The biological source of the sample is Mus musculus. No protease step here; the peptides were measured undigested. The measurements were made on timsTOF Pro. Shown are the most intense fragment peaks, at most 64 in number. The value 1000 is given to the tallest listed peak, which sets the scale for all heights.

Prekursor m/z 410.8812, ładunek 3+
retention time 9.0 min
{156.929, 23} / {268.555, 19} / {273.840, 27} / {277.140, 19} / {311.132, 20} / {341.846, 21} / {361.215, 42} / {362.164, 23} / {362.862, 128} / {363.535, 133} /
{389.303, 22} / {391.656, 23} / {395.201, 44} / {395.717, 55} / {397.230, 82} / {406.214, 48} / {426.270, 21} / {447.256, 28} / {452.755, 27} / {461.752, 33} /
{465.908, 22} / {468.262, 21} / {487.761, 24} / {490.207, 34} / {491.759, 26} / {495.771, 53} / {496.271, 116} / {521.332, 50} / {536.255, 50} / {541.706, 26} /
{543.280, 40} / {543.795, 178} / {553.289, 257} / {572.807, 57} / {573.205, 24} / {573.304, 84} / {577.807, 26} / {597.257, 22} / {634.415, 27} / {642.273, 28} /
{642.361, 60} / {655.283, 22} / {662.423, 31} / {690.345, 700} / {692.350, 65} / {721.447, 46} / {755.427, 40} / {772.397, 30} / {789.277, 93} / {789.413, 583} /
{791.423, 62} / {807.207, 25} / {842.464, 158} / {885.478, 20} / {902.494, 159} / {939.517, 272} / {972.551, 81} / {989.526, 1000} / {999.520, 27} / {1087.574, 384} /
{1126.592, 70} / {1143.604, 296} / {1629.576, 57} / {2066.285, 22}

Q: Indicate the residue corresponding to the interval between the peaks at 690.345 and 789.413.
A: The gap amounts to 99.068; the matching residue is valine (V) at residue mass 99.068.

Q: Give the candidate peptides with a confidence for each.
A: SGPSIVHRKCF - 0.99

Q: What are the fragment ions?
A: y8 (989.526); y5 (690.345); y6 (789.413); y10 (1143.604); y4 (553.289); y9²⁺ (543.795); y7 (902.494); y9³⁺ (362.862); y10-NH3 (1126.592); y4-NH3 (536.255); y6-NH3 (772.397); y7-NH3 (885.478); b4-H2O (311.132)